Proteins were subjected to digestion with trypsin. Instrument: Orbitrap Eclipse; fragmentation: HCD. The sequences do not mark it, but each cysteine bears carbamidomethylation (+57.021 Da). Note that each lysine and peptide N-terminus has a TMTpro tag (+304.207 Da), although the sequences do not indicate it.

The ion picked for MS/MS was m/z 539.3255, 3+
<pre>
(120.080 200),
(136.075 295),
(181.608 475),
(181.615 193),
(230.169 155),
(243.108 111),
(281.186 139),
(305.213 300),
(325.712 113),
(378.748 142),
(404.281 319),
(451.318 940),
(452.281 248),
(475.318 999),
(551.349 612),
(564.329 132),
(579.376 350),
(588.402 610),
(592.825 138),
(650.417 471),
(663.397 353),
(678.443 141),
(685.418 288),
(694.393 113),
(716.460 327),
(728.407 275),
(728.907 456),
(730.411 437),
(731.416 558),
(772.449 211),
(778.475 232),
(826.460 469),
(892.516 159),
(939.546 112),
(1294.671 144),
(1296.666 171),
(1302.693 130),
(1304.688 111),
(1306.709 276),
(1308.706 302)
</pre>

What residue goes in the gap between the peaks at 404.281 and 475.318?
They sit 71.037 apart, and that matches alanine (A) (residue mass 71.037).

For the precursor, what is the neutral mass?
1614.955 Da, which is the difference m/z − 1.00728 multiplied by 3.

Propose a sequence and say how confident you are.
VALQQSFSK (prob. 0.99)

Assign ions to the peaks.
120.08 -> immonium F, 305.21 -> intact tag, 404.28 -> b1, 451.32 -> y1, 475.32 -> b2, 588.40 -> b3, 685.42 -> y3, 716.46 -> b4, 772.45 -> y4

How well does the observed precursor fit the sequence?
m/z (calc) = 539.3270; error = -2.7 ppm.